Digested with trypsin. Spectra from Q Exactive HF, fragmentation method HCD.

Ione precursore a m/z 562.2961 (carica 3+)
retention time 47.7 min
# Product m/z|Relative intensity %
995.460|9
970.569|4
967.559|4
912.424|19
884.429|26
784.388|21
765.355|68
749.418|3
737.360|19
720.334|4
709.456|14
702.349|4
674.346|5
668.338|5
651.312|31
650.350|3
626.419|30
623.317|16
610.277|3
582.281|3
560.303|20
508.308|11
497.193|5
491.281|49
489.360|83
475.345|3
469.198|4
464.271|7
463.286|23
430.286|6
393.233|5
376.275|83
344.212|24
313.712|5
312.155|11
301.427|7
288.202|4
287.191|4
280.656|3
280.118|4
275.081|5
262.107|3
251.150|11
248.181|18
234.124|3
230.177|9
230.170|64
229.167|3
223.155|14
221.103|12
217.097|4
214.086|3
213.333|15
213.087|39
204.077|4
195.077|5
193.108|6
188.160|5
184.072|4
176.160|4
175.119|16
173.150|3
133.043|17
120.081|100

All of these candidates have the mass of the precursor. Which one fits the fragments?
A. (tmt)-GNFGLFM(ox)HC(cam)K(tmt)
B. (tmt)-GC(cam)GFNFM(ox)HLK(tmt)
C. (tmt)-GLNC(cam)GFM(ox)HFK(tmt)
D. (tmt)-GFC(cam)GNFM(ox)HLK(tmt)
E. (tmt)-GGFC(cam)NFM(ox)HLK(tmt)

Best fit: E
Number of matched b and y ions: 2 for A, 8 for B, 3 for C, 8 for D and 10 for E.

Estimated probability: 99%
Explained peaks:
120.081  immonium F
133.043  immonium C(cam)
223.155  internal HL-CO
230.170  tag ion
251.150  internal HL
275.081  internal C(cam)N
287.191  b(1)
313.712  y(3)++
344.212  b(2)
376.275  y(1)
463.286  a(3)
489.360  y(2)
491.281  b(3)
623.317  a(4)
626.419  y(3)
651.312  b(4)
709.456  y(4)-CH4SO
737.360  a(5)
765.355  b(5)
884.429  a(6)
912.424  b(6)
970.569  y(6)-CH4SO
995.460  b(7)-CH4SO